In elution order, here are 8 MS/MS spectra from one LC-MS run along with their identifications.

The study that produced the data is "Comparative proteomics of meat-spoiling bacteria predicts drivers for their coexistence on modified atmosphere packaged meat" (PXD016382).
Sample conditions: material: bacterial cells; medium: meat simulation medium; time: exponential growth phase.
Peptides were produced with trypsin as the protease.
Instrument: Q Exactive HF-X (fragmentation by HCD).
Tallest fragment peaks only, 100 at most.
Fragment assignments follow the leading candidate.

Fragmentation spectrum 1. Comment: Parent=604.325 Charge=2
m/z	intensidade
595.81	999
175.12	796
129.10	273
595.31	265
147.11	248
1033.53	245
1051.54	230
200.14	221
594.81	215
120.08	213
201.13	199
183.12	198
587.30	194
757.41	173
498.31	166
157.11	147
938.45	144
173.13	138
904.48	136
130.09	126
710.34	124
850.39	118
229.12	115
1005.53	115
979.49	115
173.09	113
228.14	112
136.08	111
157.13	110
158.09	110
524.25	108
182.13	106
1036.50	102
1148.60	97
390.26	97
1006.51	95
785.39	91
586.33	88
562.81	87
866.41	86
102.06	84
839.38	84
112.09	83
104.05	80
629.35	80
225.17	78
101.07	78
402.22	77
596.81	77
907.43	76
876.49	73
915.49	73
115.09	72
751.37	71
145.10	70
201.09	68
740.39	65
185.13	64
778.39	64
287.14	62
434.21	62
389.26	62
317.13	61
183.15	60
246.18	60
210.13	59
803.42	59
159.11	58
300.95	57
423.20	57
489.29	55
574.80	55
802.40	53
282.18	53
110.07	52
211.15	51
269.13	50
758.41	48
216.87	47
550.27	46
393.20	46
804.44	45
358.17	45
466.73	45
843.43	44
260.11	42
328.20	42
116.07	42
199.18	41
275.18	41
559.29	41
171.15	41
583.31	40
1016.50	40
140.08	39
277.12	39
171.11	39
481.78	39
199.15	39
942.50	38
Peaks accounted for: 175.12: y1; 710.34: y5; 839.38: y6; 938.45: y7; 1051.54: y8; 498.31: b4; 629.35: b5; 757.41: b6; 904.48: b7; 1033.53: b8; 157.11: y1-18; 158.09: y1-17; 287.14: y2-17; 434.21: y3-17; 740.39: b6-17; 1016.50: b8-17; 876.49: a7; 1005.53: a8; 595.81: p-17^2; 101.07: imm(Q); 102.06: imm(E); 104.05: imm(M); 112.09: imm(R-17); 120.08: imm(F)
Candidate sequences:
  RLVEMQFER: 0.99
Chemical formula: C52H86N16O15S; Precursor neutral mass: 1206.635 Da; Order taken from the database: none

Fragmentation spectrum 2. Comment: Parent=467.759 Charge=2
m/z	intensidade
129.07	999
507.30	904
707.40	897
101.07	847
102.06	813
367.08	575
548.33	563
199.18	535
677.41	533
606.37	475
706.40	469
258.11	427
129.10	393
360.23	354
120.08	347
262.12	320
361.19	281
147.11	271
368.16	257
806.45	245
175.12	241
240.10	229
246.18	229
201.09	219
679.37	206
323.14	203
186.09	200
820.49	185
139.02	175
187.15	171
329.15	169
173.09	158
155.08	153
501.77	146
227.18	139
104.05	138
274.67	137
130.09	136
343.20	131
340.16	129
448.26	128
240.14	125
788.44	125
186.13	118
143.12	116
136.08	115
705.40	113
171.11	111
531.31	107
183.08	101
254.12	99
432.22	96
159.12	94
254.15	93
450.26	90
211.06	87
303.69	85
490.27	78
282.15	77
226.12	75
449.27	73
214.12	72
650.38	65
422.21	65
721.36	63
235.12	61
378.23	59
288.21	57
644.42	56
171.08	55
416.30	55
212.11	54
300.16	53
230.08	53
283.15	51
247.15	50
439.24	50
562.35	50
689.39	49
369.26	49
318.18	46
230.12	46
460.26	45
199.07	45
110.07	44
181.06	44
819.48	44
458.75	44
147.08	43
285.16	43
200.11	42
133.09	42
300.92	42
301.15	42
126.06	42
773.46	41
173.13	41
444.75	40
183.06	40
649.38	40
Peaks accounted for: 147.11: y1; 246.18: y2; 360.23: y3; 507.30: y4; 254.15: y4^2; 606.37: y5; 303.69: y5^2; 677.41: y6; 806.45: y7; 439.24: y8^2; 129.07: b2; 258.11: b3; 329.15: b4; 129.10: y1-18; 130.09: y1-17; 343.20: y3-17; 490.27: y4-17; 788.44: y7-18; 240.10: b3-18; 101.07: a2; 230.12: a3; 301.15: a4; 458.75: p-18^2; 282.15: int(EAV-18); 300.16: int(EAV); 318.18: int(AVF); 361.19: int(VFN); 460.26: int(VFNV); 102.06: imm(E); 120.08: imm(F)
Candidate sequences:
  GAEAVFNVK: 0.99
Chemical formula: C42H67N11O13; Precursor neutral mass: 933.503 Da; Order taken from the database: none

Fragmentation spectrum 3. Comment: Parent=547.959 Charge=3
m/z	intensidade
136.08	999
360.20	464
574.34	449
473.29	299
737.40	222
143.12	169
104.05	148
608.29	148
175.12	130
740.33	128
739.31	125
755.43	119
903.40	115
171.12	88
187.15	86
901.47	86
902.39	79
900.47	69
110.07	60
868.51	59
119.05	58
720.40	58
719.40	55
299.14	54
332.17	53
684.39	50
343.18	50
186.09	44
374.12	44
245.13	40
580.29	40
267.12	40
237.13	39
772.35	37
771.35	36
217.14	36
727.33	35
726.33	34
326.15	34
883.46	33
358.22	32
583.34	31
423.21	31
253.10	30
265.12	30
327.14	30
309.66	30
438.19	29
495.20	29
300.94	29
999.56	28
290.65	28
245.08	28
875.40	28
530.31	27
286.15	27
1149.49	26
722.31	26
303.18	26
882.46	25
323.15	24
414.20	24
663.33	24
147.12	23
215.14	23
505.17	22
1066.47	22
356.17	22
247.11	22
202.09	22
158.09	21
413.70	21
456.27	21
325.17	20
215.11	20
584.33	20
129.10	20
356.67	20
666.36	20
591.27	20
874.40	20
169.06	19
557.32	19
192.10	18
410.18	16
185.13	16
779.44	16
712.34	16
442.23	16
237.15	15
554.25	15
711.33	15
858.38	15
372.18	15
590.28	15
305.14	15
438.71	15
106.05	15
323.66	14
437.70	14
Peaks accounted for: 175.12: y1; 583.34: y5; 684.39: y6; 755.43: y7; 868.51: y8; 999.56: y9; 171.12: b2; 158.09: y1-17; 143.12: a2; 104.05: imm(M); 110.07: imm(H)
Candidate sequences:
  AVVDEEMIATGTHIR: 0.90
Chemical formula: C69H116N20O24S; Precursor neutral mass: 1640.855 Da; Order taken from the database: A1-V2, V3-E6, G11-I14
Probable second peptide in the scan: GQHDGLMYYTIGQR/3 at m/z 546.94, with 186.09: b2; 303.18: y2; 323.15: b3; 360.20: y3; 473.29: y4; 495.20: b5; 574.34: y5; 608.29: b6; 737.40: y6; 900.47: y7

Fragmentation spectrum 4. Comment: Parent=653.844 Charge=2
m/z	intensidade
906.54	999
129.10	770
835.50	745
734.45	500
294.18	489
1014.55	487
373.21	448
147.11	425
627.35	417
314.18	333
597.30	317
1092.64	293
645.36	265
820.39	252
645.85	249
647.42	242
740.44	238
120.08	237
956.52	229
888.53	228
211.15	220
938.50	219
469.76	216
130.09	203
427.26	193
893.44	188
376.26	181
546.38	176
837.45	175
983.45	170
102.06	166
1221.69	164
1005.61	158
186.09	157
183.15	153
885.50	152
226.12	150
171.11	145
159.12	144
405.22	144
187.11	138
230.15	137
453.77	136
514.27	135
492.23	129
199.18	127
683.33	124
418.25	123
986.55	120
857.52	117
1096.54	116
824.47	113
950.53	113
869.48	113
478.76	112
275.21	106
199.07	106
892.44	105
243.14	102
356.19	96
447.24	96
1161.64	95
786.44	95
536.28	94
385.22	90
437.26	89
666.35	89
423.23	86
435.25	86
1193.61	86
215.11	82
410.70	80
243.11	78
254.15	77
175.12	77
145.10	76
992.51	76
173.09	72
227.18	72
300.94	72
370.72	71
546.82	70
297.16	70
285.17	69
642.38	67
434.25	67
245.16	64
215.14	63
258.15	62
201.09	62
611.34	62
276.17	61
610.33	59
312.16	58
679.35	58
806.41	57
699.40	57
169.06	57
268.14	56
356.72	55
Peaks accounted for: 175.12: y1; 437.26: y3; 683.33: y5; 820.39: y6; 410.70: y6^2; 983.45: y7; 492.23: y7^2; 1096.54: y8; 597.30: y9^2; 211.15: b2; 183.15: a2
Candidate sequences:
  LPLYHMDVYR: 0.90
Chemical formula: C61H91N15O15S; Precursor neutral mass: 1305.673 Da; Order taken from the database: M6-D7, V8-Y9
Probable second peptide in the scan: ANKAELIESVATSTGLTKK/3 at m/z 654.38, with 147.11: y1; 186.09: b2; 275.21: y2; 376.26: y3; 385.22: b4; 514.27: b5; 627.35: b6; 647.42: y6; 734.45: y7; 740.44: b7; 835.50: y8; 869.48: b8; 906.54: y9; 956.52: b9; 1005.61: y10; 1092.64: y11; 1221.69: y12

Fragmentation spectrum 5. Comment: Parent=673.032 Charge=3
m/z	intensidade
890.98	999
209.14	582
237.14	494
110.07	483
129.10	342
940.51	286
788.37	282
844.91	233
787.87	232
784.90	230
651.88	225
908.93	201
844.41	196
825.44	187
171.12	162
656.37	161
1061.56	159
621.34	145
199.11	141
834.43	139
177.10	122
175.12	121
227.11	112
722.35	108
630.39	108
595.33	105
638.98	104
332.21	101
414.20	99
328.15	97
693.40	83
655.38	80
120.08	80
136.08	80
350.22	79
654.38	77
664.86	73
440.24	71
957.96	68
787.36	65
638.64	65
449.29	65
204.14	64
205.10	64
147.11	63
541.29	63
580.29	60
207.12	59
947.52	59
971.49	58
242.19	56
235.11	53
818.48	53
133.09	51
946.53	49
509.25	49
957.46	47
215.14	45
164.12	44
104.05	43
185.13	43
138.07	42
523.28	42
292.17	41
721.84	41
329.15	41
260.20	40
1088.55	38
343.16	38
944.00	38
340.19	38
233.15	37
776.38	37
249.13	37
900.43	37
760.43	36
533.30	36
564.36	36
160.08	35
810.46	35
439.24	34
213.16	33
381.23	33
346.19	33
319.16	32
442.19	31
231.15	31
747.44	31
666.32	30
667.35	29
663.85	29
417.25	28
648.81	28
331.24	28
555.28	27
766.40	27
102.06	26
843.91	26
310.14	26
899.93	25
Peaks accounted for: 175.12: y1; 564.36: y4; 693.40: y5; 784.90: y12^2; 834.43: y13^2; 890.98: y14^2; 940.51: y15^2; 237.14: b2; 350.22: b3; 449.29: b4; 776.38: y12-17^2; 332.21: b3-18; 209.14: a2; 667.35: p-17^3; 102.06: imm(E); 110.07: imm(H); 136.08: imm(Y)
Candidate sequences:
  HVLVPQRTDYDEYLIR: 0.90
Chemical formula: C91H141N25O27; Precursor neutral mass: 2016.074 Da; Order taken from the database: P5-D11, Y13-I15
Probable second peptide in the scan: TPEIMFERDESVAYGNR/3 at m/z 671.99, with 199.11: b2; 328.15: b3; 346.19: y3; 509.25: y4; 580.29: y5; 766.40: y7

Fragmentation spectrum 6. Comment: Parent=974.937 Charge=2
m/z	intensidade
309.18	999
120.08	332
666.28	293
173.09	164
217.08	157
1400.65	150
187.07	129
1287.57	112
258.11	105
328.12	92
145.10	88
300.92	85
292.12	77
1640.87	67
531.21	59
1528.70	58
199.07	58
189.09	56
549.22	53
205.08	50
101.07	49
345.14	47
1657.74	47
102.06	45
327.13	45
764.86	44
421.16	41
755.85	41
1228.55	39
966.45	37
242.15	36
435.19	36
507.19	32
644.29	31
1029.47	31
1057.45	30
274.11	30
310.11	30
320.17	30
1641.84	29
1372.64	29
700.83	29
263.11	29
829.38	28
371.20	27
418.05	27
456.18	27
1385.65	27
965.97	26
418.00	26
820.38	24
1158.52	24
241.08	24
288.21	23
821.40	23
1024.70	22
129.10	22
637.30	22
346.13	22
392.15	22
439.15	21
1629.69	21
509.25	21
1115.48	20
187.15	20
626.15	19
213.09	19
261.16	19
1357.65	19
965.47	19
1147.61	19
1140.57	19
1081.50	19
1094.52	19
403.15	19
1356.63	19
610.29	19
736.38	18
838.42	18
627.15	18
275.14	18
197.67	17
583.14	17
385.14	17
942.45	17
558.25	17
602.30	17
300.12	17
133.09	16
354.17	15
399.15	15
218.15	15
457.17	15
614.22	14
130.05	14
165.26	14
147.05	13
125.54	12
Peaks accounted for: 205.08: y2; 292.12: y3; 421.16: y4; 549.22: y5; 1057.45: y9; 1385.65: y12; 1629.69: y14; 173.09: b2; 320.17: b3; 435.19: b4; 1029.47: b9; 1158.52: b10; 1287.57: b11; 644.29: b11^2; 1400.65: b12; 700.83: b12^2; 1528.70: b13; 764.86: b13^2; 1657.74: b14; 829.38: b14^2; 187.07: y2-18; 274.11: y3-18; 403.15: y4-18; 531.21: y5-18; 755.85: b13-18^2; 820.38: b14-18^2; 145.10: a2; 327.13: int(ETN-18); 328.12: int(DET-18); 345.14: int(ETN); 346.13: int(DET); 371.20: int(EIQ); 509.25: int(LHEE); 101.07: imm(Q); 102.06: imm(E); 120.08: imm(F)
Candidate sequences:
  TAFDETNLHEEIQESEG: 0.99
Chemical formula: C81H121N21O35; Precursor neutral mass: 1947.859 Da; Order taken from the database: T1-A2, T6-L8, E16-G17

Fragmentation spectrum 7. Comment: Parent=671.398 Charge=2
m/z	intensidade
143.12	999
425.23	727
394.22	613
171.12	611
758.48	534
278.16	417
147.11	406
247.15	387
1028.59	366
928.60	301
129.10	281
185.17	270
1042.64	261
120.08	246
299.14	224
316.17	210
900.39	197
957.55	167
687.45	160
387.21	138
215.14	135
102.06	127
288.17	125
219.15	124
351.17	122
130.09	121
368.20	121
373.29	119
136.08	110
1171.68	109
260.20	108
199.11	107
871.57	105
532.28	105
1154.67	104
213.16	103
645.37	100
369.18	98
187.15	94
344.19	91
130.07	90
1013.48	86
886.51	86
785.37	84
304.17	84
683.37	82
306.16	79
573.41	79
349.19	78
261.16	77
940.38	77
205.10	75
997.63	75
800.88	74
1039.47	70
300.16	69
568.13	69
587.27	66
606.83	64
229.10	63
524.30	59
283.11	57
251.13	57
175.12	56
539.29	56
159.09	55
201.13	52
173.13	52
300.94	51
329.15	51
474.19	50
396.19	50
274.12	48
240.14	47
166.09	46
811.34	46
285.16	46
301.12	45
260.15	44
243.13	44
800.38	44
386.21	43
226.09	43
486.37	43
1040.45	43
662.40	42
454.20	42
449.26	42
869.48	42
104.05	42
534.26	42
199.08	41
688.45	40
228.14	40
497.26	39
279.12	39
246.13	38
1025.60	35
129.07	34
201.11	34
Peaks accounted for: 147.11: y1; 260.20: y2; 373.29: y3; 486.37: y4; 573.41: y5; 687.45: y6; 758.48: y7; 871.57: y8; 928.60: y9; 1042.64: y10; 1171.68: y11; 171.12: b2; 300.16: b3; 129.10: y1-18; 130.09: y1-17; 1154.67: y11-17; 396.19: b4-18; 454.20: b5-17; 143.12: a2; 662.40: p-18^2; 283.11: int(ENG-18); 285.16: int(NGI); 301.12: int(ENG); 386.21: int(IANS); 102.06: imm(E)
Candidate sequences:
  GIENGIANSILIK: 0.99
Chemical formula: C59H104N16O19; Precursor neutral mass: 1340.781 Da; Order taken from the database: G1-I2

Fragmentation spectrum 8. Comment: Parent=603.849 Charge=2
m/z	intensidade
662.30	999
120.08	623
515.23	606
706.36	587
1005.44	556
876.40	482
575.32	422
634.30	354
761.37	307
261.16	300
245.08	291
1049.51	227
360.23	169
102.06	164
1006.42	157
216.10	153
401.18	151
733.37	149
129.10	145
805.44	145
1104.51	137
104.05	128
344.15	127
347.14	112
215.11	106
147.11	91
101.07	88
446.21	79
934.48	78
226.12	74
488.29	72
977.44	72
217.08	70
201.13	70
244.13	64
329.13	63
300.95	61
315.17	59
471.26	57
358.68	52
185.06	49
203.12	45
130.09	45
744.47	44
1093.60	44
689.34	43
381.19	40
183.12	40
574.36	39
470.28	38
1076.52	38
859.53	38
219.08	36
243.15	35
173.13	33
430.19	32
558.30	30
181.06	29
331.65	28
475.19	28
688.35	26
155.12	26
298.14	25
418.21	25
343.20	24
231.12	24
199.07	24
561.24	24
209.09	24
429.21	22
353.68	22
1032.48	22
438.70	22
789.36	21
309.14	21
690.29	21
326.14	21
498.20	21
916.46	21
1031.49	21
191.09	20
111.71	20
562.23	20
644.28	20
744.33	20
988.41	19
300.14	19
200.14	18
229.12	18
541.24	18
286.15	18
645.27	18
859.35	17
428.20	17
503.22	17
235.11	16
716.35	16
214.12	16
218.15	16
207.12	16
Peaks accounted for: 147.11: y1; 218.15: y2; 574.36: y6; 744.47: y8; 1093.60: y11; 201.13: b2; 129.10: y1-18; 130.09: y1-17; 200.14: y2-18; 183.12: b2-18; 173.13: a2; 120.08: imm(F)
Candidate sequences:
  ISFDGLGSVIAK: 0.90
Chemical formula: C55H91N13O17; Precursor neutral mass: 1205.683 Da; Order taken from the database: F3-D4, G5-L6, G7-I10